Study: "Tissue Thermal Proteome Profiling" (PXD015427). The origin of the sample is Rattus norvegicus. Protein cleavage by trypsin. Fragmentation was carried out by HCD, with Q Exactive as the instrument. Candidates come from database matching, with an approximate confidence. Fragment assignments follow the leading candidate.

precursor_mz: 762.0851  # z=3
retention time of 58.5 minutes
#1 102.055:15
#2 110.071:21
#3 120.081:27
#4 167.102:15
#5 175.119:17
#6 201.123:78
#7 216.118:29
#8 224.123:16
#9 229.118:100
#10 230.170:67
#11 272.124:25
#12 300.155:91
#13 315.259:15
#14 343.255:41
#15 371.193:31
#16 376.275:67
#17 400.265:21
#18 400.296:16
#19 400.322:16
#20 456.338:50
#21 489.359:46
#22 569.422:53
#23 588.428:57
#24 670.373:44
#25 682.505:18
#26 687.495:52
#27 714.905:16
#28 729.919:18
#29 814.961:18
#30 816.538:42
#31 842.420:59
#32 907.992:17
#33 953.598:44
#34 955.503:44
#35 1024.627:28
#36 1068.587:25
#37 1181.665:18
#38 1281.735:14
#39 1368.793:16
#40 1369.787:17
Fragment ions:
  376.275 y1
  489.359 y2
  588.428 y3
  687.495 y4
  816.538 y5
  953.598 y6
  1024.627 y7
  1281.735 y9
  714.905 y10(2+)
  814.961 y12(2+)
  907.992 y14(2+)
  229.118 b2
  300.155 b3
  371.193 b4
  201.123 a2
  272.124 int. EAA
  102.055 E immonium
  110.071 H immonium
  120.081 F immonium
  230.170 intact tag
Possible identities:
  VEAAVGESLFQEAHEVVLK(tmt)	0.99
Modifications: a TMT 6/10/11-plex tag on K19
Monoisotopic mass: 2283.2314 Da
Precursor mass error: +0.9 ppm
Bonds covered: 14 of 18
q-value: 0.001
Source protein: glutathione transferase (Gstt3, A0A8I6GKZ0)